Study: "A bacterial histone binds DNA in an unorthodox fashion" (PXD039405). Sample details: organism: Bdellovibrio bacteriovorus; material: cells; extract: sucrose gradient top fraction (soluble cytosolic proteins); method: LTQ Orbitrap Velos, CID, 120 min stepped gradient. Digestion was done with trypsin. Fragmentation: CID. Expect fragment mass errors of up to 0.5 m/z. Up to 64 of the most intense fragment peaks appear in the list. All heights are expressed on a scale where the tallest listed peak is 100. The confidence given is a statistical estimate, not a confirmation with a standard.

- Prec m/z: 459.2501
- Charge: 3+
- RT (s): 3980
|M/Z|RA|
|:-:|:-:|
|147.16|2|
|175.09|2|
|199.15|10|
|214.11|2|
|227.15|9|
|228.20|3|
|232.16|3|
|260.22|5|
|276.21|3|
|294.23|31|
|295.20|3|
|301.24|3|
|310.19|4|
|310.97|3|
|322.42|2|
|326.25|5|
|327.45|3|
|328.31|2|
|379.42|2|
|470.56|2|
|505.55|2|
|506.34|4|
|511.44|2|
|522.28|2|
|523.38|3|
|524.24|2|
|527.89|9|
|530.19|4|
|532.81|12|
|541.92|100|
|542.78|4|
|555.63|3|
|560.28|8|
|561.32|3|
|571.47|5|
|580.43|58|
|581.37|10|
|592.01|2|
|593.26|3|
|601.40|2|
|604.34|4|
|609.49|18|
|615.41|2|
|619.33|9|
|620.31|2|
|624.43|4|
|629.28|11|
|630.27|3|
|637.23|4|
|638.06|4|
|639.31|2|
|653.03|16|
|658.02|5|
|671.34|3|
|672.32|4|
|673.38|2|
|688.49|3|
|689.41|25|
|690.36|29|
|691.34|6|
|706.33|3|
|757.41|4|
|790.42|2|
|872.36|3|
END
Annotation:
y1 +K 147.16
y2 +F 294.23
y4 +LD 522.28
y5 +P 619.33
y9++ 527.89
y10++ +Y 609.49
y11++ +S 653.03
b6 629.28
b7 +K 757.41
b10++ +PLD 541.92
b11++ +F 615.41
b10-H2O++ 532.81
y5 isotope 620.31
b6 isotope 630.27
Putative IDs:
  ASYHGLKPLDFK: near certain
Modified residues: none
Chemical formula: C65H98N16O17
Calculated monoisotopic mass: 1374.7296 Da
Precursor mass error: -0.8 ppm
Intensity explained: 44%
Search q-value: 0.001
Measured neutral mass: 1374.728 Da